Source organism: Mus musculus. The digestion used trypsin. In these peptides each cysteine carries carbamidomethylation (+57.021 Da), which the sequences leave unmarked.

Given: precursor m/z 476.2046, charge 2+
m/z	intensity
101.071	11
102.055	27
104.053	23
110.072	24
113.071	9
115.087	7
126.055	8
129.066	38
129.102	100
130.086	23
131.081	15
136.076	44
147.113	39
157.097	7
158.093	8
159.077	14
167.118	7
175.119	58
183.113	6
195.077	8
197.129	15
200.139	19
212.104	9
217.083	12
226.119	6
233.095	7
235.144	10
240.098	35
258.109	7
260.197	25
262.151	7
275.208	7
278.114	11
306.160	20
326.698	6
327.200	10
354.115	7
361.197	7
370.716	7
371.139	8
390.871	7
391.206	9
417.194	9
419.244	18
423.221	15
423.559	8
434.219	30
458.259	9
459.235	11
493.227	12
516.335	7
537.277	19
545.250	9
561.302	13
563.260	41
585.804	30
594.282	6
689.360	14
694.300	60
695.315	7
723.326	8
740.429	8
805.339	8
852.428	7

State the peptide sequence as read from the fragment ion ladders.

Precursor: m/z 476.2046; charge: 2+; neutral mass: 950.395 Da.

y ladder, read from the C-terminal end, beginning with water plus a proton (19.018):
y1 175.119: +156.101 = R
y2 306.160: +131.041 = M
y3 434.219: +128.059 = Q
y4 563.260: +129.041 = E
y5 694.300: +131.040 = M
What remains between the final y ion and the whole peptide (MH+)? 257.10 = perhaps A + W, or C(+57.02) + P, or E + Q (order unknown)

The steps fix (257.10 Da)MEQMR, where a mass stands for residues that they leave open.

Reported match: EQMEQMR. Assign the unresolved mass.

257.10 = EQ (calculated 257.101)
The whole peptide comes to 950.395 Da, against 950.395 measured.

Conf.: 0.99
Annotation:
imm(Q) 101.071
a1 102.055
imm(M) 104.053
y1-NH3 158.093
y1 175.119
b2-H2O 240.098
b2 258.109
y2 306.160
b3-H2O 371.139
y3-NH3 417.194
y3 434.219
y4-H2O 545.250
y4 563.260
y5 694.300
y6-NH3 805.339